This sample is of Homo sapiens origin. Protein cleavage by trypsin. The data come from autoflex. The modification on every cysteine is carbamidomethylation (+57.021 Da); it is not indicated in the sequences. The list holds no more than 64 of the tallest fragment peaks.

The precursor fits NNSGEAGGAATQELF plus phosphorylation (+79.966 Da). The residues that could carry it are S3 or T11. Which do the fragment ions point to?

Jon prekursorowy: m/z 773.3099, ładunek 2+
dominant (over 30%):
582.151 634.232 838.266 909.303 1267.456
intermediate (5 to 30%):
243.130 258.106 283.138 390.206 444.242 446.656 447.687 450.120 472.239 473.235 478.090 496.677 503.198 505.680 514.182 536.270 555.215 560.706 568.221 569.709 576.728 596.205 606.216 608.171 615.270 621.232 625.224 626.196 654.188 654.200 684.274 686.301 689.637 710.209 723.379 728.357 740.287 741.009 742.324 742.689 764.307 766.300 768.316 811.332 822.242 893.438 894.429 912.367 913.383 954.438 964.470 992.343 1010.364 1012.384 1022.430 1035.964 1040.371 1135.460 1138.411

S3, not T11, is consistent with b5 at 582.151, b9 at 838.266 and b10 at 909.303. Result: site S3, NNS[Phospho]GEAGGAATQELF.

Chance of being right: 0.99
Peaks accounted for:
| m/z | ion |
|---|---|
| 909.303 | b10 |
| 582.151 | b5 |
| 838.266 | b9 |
| 1267.456 | b13 |
| 992.343 | b11-H2O |
| 258.106 | int(GEA) |
| 1138.411 | b12 |
| 964.470 | y10 |
| 472.239 | int(TQEL) |
| 536.270 | y4 |
| 555.215 | b6-H3PO4 |
| 893.438 | y9 |
| 1010.364 | b11 |
| 390.206 | y3-H2O |
| 912.367 | b11-H3PO4 |
| 811.332 | b10-H3PO4 |
| 710.209 | b7 |
| 740.287 | b9-H3PO4 |
| 764.307 | precursor-H2O++ |